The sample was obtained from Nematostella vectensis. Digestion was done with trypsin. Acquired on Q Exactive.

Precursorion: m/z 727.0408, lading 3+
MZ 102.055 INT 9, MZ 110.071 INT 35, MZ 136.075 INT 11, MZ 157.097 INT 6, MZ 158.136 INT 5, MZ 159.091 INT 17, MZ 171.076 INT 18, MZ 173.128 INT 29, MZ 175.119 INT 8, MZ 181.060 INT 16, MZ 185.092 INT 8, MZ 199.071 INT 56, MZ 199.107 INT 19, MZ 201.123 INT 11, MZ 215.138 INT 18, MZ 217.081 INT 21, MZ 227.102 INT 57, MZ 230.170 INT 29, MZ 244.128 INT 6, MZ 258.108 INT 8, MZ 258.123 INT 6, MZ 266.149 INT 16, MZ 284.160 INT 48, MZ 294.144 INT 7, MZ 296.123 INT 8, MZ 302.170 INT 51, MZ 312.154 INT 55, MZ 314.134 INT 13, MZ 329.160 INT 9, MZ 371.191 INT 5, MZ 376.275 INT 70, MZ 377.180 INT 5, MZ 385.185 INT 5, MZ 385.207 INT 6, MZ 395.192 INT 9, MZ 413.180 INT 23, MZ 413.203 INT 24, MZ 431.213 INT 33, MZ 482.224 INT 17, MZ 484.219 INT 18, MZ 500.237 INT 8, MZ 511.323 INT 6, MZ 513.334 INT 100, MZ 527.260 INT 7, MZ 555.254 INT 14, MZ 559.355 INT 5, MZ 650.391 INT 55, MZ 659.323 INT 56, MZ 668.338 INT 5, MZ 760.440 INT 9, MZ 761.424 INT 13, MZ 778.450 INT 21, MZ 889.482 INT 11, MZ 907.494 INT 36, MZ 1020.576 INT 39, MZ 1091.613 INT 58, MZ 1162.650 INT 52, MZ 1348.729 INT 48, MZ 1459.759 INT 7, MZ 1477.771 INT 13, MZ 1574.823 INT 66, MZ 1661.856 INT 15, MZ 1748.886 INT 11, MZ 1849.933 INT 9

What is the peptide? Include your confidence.
(ac)-SSLTSSPEWAALEQHHK(tmt)
Reliability: firm, 99%

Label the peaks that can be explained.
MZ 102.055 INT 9 a_1, MZ 110.071 INT 35 imm H, MZ 136.075 INT 11 unknown, MZ 157.097 INT 6 internal SP-CO, MZ 158.136 INT 5 unknown, MZ 159.091 INT 17 imm W, MZ 171.076 INT 18 unknown, MZ 173.128 INT 29 internal SL-CO, MZ 175.119 INT 8 unknown, MZ 181.060 INT 16 unknown, MZ 185.092 INT 8 internal SP, MZ 199.071 INT 56 b_2-H2O, MZ 199.107 INT 19 internal PE-CO, MZ 201.123 INT 11 internal SL, MZ 215.138 INT 18 internal LT, MZ 217.081 INT 21 b_2, MZ 227.102 INT 57 internal PE, MZ 230.170 INT 29 tag ion, MZ 244.128 INT 6 unknown, MZ 258.108 INT 8 internal EQ, MZ 258.123 INT 6 internal WA, MZ 266.149 INT 16 unknown, MZ 284.160 INT 48 unknown, MZ 294.144 INT 7 unknown, MZ 296.123 INT 8 internal SPE-H2O, MZ 302.170 INT 51 a_3, MZ 312.154 INT 55 b_3-H2O, MZ 314.134 INT 13 internal SPE, MZ 329.160 INT 9 internal WAA, MZ 371.191 INT 5 internal LEQ, MZ 376.275 INT 70 y_1, MZ 377.180 INT 5 unknown, MZ 385.185 INT 5 unknown, MZ 385.207 INT 6 internal AALE, MZ 395.192 INT 9 unknown, MZ 413.180 INT 23 internal PEW, MZ 413.203 INT 24 b_4-H2O, MZ 431.213 INT 33 b_4, MZ 482.224 INT 17 unknown, MZ 484.219 INT 18 internal PEWA, MZ 500.237 INT 8 b_5-H2O, MZ 511.323 INT 6 unknown, MZ 513.334 INT 100 y_2, MZ 527.260 INT 7 unknown, MZ 555.254 INT 14 internal PEWAA, MZ 559.355 INT 5 unknown, MZ 650.391 INT 55 y_3, MZ 659.323 INT 56 unknown, MZ 668.338 INT 5 internal PEWAAL, MZ 760.440 INT 9 y_4-H2O, MZ 761.424 INT 13 y_4-NH3, MZ 778.450 INT 21 y_4, MZ 889.482 INT 11 y_5-H2O, MZ 907.494 INT 36 y_5, MZ 1020.576 INT 39 y_6, MZ 1091.613 INT 58 y_7, MZ 1162.650 INT 52 y_8, MZ 1348.729 INT 48 y_9, MZ 1459.759 INT 7 y_10-H2O, MZ 1477.771 INT 13 y_10, MZ 1574.823 INT 66 y_11, MZ 1661.856 INT 15 y_12, MZ 1748.886 INT 11 y_13, MZ 1849.933 INT 9 y_14

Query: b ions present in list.
b2 and b4.

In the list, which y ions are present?
y1, y2, y3, y4, y5, y6, y7, y8, y9, y10, y11, y12, y13 and y14.